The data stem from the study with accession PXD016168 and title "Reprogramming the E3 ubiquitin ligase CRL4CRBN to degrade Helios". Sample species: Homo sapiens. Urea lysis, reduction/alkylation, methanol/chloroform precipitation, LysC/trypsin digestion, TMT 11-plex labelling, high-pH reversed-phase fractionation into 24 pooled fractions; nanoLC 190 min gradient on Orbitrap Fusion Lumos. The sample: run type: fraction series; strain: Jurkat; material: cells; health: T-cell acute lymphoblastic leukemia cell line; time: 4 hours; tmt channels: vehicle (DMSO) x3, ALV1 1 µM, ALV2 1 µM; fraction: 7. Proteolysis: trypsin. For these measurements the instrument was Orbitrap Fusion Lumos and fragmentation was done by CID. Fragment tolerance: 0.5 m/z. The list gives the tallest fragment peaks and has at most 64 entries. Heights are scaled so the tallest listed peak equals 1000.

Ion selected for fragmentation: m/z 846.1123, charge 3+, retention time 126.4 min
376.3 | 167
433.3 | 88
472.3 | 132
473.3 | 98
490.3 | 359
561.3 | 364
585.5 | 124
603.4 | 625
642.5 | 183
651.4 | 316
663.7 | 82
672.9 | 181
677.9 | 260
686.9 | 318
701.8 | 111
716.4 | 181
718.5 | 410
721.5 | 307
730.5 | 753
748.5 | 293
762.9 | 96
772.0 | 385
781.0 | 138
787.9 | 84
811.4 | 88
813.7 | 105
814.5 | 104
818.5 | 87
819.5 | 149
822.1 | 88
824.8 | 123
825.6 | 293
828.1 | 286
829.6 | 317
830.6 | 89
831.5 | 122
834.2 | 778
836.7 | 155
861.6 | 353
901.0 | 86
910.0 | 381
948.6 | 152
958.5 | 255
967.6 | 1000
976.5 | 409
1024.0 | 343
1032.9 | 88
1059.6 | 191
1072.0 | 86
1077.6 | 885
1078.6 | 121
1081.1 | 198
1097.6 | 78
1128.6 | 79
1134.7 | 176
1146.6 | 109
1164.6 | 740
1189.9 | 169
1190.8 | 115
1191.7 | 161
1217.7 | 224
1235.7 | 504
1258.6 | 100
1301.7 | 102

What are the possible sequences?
{"[+229.1629]-LEIYISEGTHSTEEDINK[+229.1629]": "secure"}

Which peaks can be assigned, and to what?
y1 at 376.3, b2 at 472.3, y2 at 490.3, b3 at 585.5, y3 at 603.4, y9-H2O++ at 642.5, y9++ at 651.4, b10-H2O++ at 677.9, b10++ at 686.9, y10++ at 701.8, y4 at 718.5, b11-H2O++ or y11-H2O++ at 721.5, y11++ or b11++ at 730.5, b4 at 748.5, b12-H2O++ at 772.0, b12++ at 781.0, b5 at 861.6, b14-H2O++ at 901.0, b14++ at 910.0, b6 at 948.6, y6-H2O or b15-H2O++ at 958.5, b15++ at 967.6, y6 at 976.5, b16++ at 1024.0, y16++ at 1032.9, b7-H2O or y7-H2O at 1059.6, y7 or b7 at 1077.6, b17++ at 1081.1, y17++ at 1097.6, b8 at 1134.7, y8-H2O at 1146.6, y8 at 1164.6, b9-H2O at 1217.7, b9 at 1235.7, y9 at 1301.7

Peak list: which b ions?
b2, b3, b4, b5, b6, b8, b9, b10, b12, b14, b15, b16 and b17.